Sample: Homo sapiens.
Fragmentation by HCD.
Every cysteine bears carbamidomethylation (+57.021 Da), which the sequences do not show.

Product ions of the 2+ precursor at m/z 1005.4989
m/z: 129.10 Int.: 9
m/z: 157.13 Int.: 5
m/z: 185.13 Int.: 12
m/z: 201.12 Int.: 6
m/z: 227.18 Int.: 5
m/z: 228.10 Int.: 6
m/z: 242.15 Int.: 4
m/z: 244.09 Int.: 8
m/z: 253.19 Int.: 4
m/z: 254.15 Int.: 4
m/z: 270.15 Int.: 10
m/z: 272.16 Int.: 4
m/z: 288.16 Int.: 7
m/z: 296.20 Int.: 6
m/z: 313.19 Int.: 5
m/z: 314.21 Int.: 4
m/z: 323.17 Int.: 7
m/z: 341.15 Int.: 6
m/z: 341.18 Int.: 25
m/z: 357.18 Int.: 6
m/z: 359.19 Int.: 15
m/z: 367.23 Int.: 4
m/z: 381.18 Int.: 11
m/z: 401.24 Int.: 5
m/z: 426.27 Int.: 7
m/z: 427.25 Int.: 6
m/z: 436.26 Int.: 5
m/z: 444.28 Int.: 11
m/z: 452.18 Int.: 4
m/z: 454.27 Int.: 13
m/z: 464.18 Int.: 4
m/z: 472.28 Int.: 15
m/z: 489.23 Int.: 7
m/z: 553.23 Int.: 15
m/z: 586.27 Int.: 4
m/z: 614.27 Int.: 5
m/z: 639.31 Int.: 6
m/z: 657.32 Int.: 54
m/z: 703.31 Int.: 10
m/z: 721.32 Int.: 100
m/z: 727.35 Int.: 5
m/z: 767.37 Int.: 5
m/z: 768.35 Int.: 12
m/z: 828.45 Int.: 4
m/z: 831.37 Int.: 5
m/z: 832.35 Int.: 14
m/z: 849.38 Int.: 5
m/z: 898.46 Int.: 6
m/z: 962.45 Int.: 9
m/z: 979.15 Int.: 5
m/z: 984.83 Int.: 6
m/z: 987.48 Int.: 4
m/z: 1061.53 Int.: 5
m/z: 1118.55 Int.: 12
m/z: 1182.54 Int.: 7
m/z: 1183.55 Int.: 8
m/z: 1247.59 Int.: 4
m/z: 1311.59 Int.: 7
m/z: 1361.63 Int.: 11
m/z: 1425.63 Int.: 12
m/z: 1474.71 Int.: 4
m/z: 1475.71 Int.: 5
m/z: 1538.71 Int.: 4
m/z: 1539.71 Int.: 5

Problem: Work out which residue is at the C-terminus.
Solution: K, lysine.

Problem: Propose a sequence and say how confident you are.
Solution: IASSLLNEGYLQPAGDM[Oxidation]SK (firm, 99%)

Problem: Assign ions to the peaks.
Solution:
  129.10 y1-18
  157.13 a2
  185.13 b2
  201.12 int(SL)
  227.18 int(LL)
  242.15 int(LQ)
  244.09 int(NE)
  254.15 b3-18
  270.15 int(SSL-18)
  272.16 b3
  288.16 int(SSL)
  296.20 int(SLL-18)
  314.21 int(SLL)
  341.15 int(PAGD)
  341.18 b4-18
  357.18 int(LNE)
  359.19 b4
  381.18 y3
  401.24 int(SSLL)
  444.28 a5
  454.27 b5-18
  464.18 int(NEGY)
  472.28 b5
  489.23 y5-64
  553.23 y5
  657.32 y7-64
  703.31 y7-18
  721.32 y7
  828.45 b8
  831.37 y8-18
  832.35 y8-17
  849.38 y8
  898.46 y9-64
  962.45 y9
  1061.53 y10-64
  1118.55 y11-64
  1182.54 y11
  1183.55 y11 iso1
  1247.59 y12-64
  1311.59 y12
  1361.63 y13-64
  1425.63 y13
  1474.71 y14-64
  1475.71 y14-64 iso1
  1538.71 y14
  1539.71 y14 iso1

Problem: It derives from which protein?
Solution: Pleckstrin (PLEK, P08567), residues 180 to 198.

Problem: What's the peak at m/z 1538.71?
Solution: Peak m/z 1538.71 -> y14: the last 14 residues (LNEGYLQPAGDMSK), charge 1+.